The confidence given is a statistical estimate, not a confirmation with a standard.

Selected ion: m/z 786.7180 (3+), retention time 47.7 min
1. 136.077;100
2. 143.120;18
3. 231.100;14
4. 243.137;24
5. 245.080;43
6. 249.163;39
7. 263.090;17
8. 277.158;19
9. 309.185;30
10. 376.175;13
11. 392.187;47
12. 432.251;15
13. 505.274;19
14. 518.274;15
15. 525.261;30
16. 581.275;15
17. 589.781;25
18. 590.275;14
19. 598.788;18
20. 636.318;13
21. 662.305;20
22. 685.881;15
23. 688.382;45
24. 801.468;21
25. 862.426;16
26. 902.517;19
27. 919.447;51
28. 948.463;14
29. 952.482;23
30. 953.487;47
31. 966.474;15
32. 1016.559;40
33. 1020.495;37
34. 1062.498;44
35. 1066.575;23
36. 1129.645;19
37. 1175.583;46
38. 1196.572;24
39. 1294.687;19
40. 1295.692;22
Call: AVQEAHPDVDIYTGSLDDGLDK [90%]
Molecular formula: C101H156N26O39; Theoretical neutral mass: 2357.1023 Da; Backbone bonds with an ion: 8 of 21; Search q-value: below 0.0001; Precursor neutral mass: 2357.132 Da
Annotated peaks: 136.077 (immonium Y), 143.120 (a2), 392.187 (internal DIY), 432.251 (y4), 636.318 (b6), 662.305 (y6), 862.426 (y8), 919.447 (y9), 1020.495 (y10), 1062.498 (b10), 1175.583 (b11)
Probable co-eluting peptide: EGGHTVGAGTVTEIED, 2+, precursor 786.37. Ions: 263.090 (y2), 376.175 (y3), 581.275 (b6), 966.474 (b11), 1196.572 (b13)

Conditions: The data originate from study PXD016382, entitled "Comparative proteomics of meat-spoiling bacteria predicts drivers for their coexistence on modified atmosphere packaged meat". Sample details: material: bacterial cells; medium: meat simulation medium; time: exponential growth phase. Digested with trypsin. Instrument and fragmentation method: Q Exactive HF-X, HCD.